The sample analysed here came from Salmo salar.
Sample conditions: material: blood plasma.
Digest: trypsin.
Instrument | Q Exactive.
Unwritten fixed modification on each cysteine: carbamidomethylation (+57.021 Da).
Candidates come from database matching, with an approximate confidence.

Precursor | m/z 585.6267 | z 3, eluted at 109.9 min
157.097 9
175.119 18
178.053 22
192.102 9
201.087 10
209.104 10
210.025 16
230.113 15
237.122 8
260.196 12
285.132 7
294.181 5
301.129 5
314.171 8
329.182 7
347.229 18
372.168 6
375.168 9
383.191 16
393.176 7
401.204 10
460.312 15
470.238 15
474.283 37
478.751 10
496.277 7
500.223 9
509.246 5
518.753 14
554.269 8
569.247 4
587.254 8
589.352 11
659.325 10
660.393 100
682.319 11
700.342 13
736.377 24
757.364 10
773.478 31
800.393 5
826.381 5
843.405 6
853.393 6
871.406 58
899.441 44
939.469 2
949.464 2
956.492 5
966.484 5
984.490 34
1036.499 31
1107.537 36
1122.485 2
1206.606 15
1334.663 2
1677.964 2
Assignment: GVYTQVAHYFDWIR - high, 99%
Modified residues: none
Matched intensity: 33%
Backbone bonds with an ion: 9 of 13
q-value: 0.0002
Protein match: LOW QUALITY PROTEIN: complement factor I (cfi, A0ABM3EF61)
Measured neutral mass: 1753.858 Da
Cleavage: one end was not made by the enzyme
Order not shown by the fragments: G1-V2, Y3-T4, F10-D11, W12-I13
Peak labels: 157.097 b2; 175.119 y1; 329.182 internal TQV; 372.168 internal AHY; 375.168 internal YTQ-H2O; 393.176 internal YTQ; 474.283 y3; 518.753 y7 2+; 554.269 y8 2+; 659.325 y10-NH3 2+; 736.377 y5; 899.441 y6; 1036.499 y7; 1107.537 y8; 1206.606 y9; 1334.663 y10